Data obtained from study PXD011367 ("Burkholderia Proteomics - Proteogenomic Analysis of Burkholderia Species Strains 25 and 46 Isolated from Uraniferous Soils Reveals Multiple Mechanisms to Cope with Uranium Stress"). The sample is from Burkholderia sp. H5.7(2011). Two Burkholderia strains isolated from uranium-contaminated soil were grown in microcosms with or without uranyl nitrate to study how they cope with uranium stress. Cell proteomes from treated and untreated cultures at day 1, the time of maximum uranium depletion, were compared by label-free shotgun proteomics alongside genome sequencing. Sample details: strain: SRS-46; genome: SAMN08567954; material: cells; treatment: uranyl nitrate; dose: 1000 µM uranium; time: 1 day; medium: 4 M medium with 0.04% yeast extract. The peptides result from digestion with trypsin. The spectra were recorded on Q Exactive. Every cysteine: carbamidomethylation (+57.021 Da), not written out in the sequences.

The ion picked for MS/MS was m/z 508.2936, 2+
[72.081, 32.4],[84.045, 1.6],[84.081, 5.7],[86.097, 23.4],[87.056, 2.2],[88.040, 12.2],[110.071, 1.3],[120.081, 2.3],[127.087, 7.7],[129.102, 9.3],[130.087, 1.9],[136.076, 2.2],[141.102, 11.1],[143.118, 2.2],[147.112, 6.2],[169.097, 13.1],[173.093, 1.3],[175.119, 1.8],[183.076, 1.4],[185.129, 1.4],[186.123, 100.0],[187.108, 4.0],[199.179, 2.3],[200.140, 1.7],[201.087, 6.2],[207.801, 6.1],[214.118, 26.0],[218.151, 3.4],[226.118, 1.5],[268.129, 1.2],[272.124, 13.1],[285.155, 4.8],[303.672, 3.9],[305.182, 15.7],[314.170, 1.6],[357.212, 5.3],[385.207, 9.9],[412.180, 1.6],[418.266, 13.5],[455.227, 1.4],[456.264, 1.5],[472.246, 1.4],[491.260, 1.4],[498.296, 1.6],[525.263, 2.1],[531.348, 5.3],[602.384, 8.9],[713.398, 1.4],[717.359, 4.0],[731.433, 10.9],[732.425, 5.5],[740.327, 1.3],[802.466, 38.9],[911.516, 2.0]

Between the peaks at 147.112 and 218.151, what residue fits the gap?
The gap amounts to 71.039; the matching residue is alanine (A) at residue mass 71.037.

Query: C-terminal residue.
K = lysine.

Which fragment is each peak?
immonium V: 72.081
immonium E-H2O: 84.045
immonium K-NH3: 84.081
immonium L/I: 86.097
a(1): 87.056
y(1)-H2O: 129.102
y(1)-NH3: 130.087
y(1): 147.112
int AE-CO: 173.093
int AE-H2O: 183.076
int AI: 185.129
a(2): 186.123
y(2)-H2O: 200.140
int AE: 201.087
b(2): 214.118
y(2): 218.151
b(3)-NH3: 268.129
int AEA: 272.124
b(3): 285.155
y(3): 305.182
int EAI: 314.170
y(7)-H2O++: 357.212
int AEAI: 385.207
y(4): 418.266
y(5): 531.348
y(6): 602.384
y(7): 731.433
y(8): 802.466

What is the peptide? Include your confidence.
NVAEAIISAK, 99%

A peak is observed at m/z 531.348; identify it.
The ion at m/z 531.348 is y(5), corresponding to the last 5 residues (IISAK), charge 1+.

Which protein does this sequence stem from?
Elongation factor G (fusA, A0AA89CGT5, Burkholderia cepacia), residues 689 to 698.